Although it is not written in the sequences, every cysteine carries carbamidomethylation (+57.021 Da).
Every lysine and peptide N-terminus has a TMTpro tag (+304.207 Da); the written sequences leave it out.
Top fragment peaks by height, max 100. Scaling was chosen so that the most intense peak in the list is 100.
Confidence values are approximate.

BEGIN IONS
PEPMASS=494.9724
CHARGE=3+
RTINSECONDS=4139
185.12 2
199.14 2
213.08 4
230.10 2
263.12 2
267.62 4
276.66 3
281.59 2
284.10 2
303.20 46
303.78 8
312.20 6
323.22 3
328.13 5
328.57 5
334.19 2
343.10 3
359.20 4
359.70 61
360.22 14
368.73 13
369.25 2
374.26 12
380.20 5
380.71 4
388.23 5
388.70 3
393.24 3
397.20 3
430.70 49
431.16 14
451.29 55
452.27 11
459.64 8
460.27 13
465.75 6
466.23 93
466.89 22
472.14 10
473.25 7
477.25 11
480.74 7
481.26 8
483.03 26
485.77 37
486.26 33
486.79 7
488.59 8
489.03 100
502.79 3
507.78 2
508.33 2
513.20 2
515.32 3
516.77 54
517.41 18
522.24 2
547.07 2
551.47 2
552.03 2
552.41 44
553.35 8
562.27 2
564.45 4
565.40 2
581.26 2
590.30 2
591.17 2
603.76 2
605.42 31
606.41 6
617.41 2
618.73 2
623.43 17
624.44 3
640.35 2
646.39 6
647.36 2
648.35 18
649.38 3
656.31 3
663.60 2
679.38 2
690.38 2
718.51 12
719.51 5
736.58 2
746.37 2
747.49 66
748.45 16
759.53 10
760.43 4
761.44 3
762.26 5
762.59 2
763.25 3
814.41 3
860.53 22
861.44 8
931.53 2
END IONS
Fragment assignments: y1+ +K (451.29) | y2+ +T (552.41) | y3+ +A (623.43) | y4++ +I (368.73) | b3+ +DDL (648.35) | b4+ +V (747.49) | b4++ (374.26) | b5+ +I (860.53) | b5++ (430.70) | b6+ +A (931.53) | b6++ (466.23) | b7++ +T (516.77) | y3-H2O+ (605.42) | y4-H2O+ (718.51) | y4-NH3++ or y4-H2O++ (360.22) | parent-H2O+++ (489.03) | y1+ M+1 (452.27) | y2+ M+1 (553.35) | y3+ M+1 (624.44) | b3+ M+1 (649.38) | b4+ M+1 (748.45) | b5+ M+1 (861.44)
Suggested sequence: DDLVIATK
ID confidence: 95%
Chemical formula: C54[13C]14H117N11[15N]4O20
Monoisotopic mass: 1481.8950 Da
Error: +0.2 ppm
Bond coverage: 5 of 7
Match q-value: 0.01
Order taken from the database: D1-L3

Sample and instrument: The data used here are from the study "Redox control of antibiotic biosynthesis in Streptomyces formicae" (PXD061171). Sample source (organism): Streptomyces formicae. Sample details: material: whole-cell biomass; medium: SFM agar; time: 5 days growth. The peptides result from digestion with trypsin. The mass spectrometer used was Orbitrap Eclipse, with CID as the fragmentation method. Fragment tolerance: 0.5 m/z.